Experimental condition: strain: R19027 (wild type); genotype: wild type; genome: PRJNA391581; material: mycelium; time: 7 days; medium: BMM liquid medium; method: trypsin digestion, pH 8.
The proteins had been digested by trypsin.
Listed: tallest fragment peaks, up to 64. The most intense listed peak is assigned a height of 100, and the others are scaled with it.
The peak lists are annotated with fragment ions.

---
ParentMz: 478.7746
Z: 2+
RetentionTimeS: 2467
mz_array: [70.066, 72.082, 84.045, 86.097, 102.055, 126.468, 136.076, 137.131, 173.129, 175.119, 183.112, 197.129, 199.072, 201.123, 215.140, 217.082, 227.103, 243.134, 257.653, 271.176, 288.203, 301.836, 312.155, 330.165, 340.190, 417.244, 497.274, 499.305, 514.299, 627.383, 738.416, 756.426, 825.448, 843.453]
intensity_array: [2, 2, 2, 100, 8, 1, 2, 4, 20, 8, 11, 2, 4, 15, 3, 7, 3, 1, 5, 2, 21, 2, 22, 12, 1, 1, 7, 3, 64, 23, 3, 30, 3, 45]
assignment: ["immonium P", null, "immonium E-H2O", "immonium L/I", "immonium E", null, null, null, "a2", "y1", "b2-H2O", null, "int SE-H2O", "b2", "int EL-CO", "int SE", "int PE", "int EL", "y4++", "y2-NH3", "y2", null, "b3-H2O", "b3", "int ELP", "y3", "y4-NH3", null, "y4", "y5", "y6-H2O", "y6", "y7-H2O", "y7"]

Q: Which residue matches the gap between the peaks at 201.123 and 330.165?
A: For a gap of 129.042, the match is glutamate (E), with residue mass 129.043.

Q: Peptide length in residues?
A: A total of 8 residues.

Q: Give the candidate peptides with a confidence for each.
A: ISELPELR [99%]

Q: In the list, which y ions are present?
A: y1, y2, y3, y4, y5, y6 and y7.

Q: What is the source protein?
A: Transcription factor BYE1 (SMACR_06968, A0A8S8ZGK4), residues 220 to 227.

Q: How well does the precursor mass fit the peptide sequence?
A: The theoretical m/z is 478.7742, which gives an error of +0.8 ppm.